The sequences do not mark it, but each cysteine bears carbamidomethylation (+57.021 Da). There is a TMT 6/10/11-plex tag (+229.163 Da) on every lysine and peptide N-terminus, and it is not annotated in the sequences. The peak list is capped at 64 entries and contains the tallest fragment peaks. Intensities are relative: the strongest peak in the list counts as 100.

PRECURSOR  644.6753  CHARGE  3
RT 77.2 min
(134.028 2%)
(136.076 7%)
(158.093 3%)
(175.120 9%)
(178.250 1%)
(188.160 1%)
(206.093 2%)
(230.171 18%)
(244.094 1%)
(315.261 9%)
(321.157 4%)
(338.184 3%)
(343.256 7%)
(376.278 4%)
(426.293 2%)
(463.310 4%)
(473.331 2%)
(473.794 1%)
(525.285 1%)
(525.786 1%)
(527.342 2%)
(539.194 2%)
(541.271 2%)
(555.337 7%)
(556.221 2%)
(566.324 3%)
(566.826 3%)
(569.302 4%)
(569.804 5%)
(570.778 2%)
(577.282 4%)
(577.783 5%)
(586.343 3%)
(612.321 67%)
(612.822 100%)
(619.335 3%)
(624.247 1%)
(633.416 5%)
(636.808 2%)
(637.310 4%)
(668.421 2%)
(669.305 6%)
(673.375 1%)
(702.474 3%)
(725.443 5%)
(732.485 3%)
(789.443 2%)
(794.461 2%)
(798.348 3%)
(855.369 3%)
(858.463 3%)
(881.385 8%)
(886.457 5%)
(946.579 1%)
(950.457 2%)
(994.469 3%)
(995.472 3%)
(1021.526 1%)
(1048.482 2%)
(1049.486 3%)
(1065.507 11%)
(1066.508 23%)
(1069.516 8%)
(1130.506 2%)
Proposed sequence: IEEM[+15.9949]NLYTTESK
Estimated confidence: 0.55
Lower-ranked matches: anything else - 0.45
Measured neutral mass: 1931.004 Da
Fragment assignments: y1 at 376.28 | y2 at 463.31 | y5 at 794.46 | b1 at 343.26 | a1 at 315.26 | imm Y at 136.08 | cleaved tag at 230.17

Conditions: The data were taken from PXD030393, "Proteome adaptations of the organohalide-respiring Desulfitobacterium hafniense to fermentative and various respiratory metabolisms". Sample: Desulfitobacterium hafniense DCB-2. Conditions of this sample: strain: DCB-2; material: cells; extract: OFF-Gel peptide fraction; fraction: 01. The proteins were cleaved with trypsin. The mass spectrometer used was Orbitrap Fusion Lumos, with HCD as the fragmentation method.